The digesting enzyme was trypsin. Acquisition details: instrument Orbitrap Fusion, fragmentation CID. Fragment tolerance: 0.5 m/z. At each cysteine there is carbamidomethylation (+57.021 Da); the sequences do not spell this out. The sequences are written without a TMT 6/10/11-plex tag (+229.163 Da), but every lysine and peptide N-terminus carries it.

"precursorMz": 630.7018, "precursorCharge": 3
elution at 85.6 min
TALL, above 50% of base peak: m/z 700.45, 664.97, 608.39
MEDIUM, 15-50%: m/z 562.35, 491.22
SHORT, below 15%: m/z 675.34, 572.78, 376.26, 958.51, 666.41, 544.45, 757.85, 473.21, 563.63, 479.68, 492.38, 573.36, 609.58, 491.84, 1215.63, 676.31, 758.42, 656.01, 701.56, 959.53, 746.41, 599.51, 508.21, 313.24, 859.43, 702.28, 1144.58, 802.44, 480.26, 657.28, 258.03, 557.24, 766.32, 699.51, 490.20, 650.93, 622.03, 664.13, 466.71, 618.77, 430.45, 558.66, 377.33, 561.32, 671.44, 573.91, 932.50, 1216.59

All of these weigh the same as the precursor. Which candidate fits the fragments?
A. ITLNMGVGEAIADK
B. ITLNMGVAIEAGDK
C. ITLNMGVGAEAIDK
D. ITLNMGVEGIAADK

Candidate A, ITLNMGVGEAIADK.

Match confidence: almost certain, 99%
Annotated peaks: 376.26 = y1 | 491.22 = y2 | 562.35 = y3 | 675.34 = y4 | 746.41 = y5 | 932.50 = y7 | 671.44 = b4 | 802.44 = b5 | 859.43 = b6 | 958.51 = b7 | 479.68 = b7^2 | 1144.58 = b9 | 572.78 = b9^2 | 1215.63 = b10 | 608.39 = b10^2 | 664.97 = b11^2 | 700.45 = b12^2 | 757.85 = b13^2 | 473.21 = y2-H2O | 599.51 = b10-H2O^2 | 656.01 = b11-H2O^2 | 377.33 = y1+i | 676.31 = y4+i | 959.53 = b7+i | 1216.59 = b10+i